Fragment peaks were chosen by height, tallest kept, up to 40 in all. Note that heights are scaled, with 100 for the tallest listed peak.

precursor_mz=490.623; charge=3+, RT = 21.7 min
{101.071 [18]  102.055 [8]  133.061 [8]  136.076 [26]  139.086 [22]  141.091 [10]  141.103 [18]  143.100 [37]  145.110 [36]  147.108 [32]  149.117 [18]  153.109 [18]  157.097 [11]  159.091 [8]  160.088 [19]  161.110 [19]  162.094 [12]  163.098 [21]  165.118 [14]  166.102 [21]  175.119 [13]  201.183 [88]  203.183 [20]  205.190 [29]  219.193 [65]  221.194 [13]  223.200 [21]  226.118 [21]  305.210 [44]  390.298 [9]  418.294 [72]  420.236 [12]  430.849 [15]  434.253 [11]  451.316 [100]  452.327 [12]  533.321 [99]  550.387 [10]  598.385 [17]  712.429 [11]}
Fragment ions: 451.316 y1 +K[iTRAQ8plex], 598.385 y2 +F, 712.429 y3 +N, 418.294 b1 +[iTRAQ8plex]-I, 533.321 b2 +D, 390.298 a1, 101.071 immonium Q, 305.210 tag ion
Proposed sequence: [iTRAQ8plex]-IDPQNFK[iTRAQ8plex] [0.99]
PTMs: an iTRAQ 8-plex tag on the N-terminus and an iTRAQ 8-plex tag on K7
Formula: C53[13C]14H108N16[15N]2O18
Share of listed intensity explained: 35%
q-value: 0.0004
Observed mass: 1468.847 Da
Order taken from the database: P3-Q4

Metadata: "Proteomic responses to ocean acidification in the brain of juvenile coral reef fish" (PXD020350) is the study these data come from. Sample species: Acanthochromis polyacanthus. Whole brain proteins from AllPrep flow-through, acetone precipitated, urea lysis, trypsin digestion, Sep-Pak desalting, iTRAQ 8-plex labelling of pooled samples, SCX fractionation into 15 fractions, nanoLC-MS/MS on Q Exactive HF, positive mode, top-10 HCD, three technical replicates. Experimental condition: material: whole brain; time: juvenile, 5 weeks old; extract: protein, tryptic peptides, SCX fractionated; mixed channels: control and elevated CO2 (short-term, long-term, inter-generational) for sensitive and tolerant parental phenotypes. Proteins were subjected to digestion with trypsin. Tandem mass spectra were obtained on Q Exactive HF.